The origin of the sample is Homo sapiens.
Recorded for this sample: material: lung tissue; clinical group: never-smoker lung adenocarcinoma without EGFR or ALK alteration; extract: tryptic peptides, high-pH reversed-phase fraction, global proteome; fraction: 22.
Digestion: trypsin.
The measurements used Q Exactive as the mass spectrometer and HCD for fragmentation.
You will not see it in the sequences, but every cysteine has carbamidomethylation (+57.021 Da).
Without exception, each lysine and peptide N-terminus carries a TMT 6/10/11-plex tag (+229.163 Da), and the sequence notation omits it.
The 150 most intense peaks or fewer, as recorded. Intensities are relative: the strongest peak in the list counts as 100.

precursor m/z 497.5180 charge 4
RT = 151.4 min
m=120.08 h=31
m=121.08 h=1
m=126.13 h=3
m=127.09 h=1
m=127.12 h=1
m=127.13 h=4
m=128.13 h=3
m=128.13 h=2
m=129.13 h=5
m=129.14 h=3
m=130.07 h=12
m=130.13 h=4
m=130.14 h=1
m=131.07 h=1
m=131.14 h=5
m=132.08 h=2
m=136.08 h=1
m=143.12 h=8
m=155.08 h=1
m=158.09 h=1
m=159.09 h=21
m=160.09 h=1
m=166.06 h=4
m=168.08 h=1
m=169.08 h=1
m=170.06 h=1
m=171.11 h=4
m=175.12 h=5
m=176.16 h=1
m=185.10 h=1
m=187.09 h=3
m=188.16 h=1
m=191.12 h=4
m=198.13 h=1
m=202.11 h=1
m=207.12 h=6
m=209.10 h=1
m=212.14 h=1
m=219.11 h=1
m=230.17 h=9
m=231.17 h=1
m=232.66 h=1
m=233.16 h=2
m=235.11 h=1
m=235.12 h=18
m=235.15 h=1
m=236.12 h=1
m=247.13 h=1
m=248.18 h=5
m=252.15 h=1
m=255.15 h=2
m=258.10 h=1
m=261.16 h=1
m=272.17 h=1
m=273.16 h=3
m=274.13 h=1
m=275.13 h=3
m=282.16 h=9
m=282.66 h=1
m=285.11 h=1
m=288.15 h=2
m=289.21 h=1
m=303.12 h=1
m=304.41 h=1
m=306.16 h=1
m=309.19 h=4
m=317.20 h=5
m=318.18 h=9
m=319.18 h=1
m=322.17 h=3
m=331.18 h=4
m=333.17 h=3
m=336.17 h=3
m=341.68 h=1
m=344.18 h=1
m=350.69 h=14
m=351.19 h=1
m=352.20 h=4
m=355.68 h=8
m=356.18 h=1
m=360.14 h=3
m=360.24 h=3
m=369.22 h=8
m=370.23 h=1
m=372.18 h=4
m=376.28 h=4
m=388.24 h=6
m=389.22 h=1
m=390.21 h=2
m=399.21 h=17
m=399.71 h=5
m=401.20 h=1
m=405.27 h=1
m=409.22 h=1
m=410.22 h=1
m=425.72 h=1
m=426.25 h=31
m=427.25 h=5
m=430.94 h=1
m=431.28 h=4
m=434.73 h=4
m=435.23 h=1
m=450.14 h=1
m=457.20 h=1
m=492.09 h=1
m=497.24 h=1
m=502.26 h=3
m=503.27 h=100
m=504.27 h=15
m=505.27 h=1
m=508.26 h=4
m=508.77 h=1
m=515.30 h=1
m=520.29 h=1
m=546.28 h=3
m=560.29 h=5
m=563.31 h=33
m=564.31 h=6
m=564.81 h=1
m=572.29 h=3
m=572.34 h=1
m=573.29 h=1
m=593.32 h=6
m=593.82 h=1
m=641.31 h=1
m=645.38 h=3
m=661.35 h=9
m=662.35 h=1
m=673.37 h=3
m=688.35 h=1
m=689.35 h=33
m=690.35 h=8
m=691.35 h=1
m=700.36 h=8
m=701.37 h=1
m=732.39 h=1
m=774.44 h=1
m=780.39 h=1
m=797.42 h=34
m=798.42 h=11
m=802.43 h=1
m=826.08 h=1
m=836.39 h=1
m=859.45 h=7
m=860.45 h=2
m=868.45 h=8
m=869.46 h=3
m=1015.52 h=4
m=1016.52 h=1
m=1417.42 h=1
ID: SADWLGLFAPHHGPPR (99%)
Mods: only the fixed ones
Chemical formula: C90[13C]4H136N25[15N]O22
Calculated monoisotopic mass: 1986.0427 Da
Mass error: +0.1 ppm
Bond coverage: 15 of 15
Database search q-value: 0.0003
Protein match: Acyl-coenzyme A diphosphatase NUDT19 (NUDT19, A8MXV4)
Fragment matches: 503.27 (b3); 797.42 (y7); 689.35 (b4); 563.31 (y5); 426.25 (y4); 120.08 (imm F); 159.09 (imm W); 235.12 (int. PH); 399.21 (y7(2+)); 504.27 (b3 iso1); 350.69 (y6(2+)); 798.42 (y7 iso1); 661.35 (a4); 230.17 (intact tag); 318.18 (int. GLF); 282.16 (y5(2+)); 143.12 (int. LG-CO); 369.22 (y3); 690.35 (b4 iso1); 700.36 (y6); 868.45 (y8); 859.45 (b6); 564.31 (y5 iso1); 388.24 (b2); 593.32 (y11(2+)); 207.12 (int. PH-CO); 427.25 (y4 iso1); 317.20 (b1); 175.12 (y1); 129.13 (reporter); 131.14 (reporter); 399.71 (y7(2+) iso1); 372.18 (int. PHH); 434.73 (y8(2+)); 352.20 (y3-NH3); 171.11 (int. LG); 191.12 (int. FA-CO); 508.26 (y9(2+)); 130.13 (reporter); 127.13 (reporter); 1015.52 (y9); 869.46 (y8 iso1); 126.13 (reporter); 129.14 (reporter); 275.13 (int. HH); 128.13 (reporter); 360.24 (a2); 546.28 (y5-NH3); 860.45 (b6 iso1); 233.16 (int. LF-CO); 128.13 (reporter); 255.15 (y2-NH3); 780.39 (y7-NH3); 319.18 (int. GLF iso1); 289.21 (a1); 127.12 (reporter); 155.08 (int. GP); 593.82 (y11(2+) iso1); 435.23 (y8(2+) iso1); 261.16 (int. LF); 802.43 (b5); 701.37 (y6 iso1); 351.19 (y6(2+) iso1); 774.44 (a5); 272.17 (y2); 121.08 (imm F iso1); 409.22 (y4-NH3); 1016.52 (y9 iso1); 662.35 (a4 iso1); 389.22 (int. GLFA); 306.16 (int. APH); 370.23 (y3 iso1); 691.35 (b4 iso2); 508.77 (y9(2+) iso1); 160.09 (imm W iso1); 231.17 (intact tag iso1); 282.66 (y5(2+) iso1); 505.27 (b3 iso2); 130.14 (reporter); 247.13 (int. HH-CO); 219.11 (int. FA); 236.12 (int. PH iso1); 127.09 (int. GP-CO); 158.09 (y1-NH3)